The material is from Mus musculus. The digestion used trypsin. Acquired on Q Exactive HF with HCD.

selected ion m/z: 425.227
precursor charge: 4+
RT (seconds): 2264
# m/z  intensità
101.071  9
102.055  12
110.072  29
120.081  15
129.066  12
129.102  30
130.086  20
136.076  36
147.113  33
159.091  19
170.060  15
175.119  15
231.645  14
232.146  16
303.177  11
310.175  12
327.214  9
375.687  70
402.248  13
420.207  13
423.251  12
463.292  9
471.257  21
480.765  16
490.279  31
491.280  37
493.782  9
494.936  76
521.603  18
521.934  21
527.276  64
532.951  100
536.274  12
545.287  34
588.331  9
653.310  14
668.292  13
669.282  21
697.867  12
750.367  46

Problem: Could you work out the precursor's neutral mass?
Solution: (m/z − 1.00728) × 4 = 1696.879 Da.

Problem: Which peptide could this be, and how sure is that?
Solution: TNAGPRDRELWVQR
Conf.: 0.99

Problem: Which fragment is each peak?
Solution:
Q immonium	101.07
E immonium	102.06
W immonium	159.09
y1	175.12
y2	303.18
y3	402.25
y11(3+)	471.26
y7(2+)	493.78
y12(3+)	494.94
y13(3+)	532.95
y4	588.33
y11-17(2+)	697.87

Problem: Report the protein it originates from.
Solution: Ubiquitin-fold modifier-conjugating enzyme 1 (Ufc1, Q9CR09), residues 18 to 31.

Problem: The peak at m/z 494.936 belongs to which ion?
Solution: The signal at m/z 494.936 corresponds to y12(3+), namely the last 12 residues (AGPRDRELWVQR), charge 3+.

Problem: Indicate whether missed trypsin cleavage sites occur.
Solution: 2; cleavage was missed after R6 and R8.

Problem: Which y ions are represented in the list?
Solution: y1, y2, y3, y4, y7, y11, y12 and y13.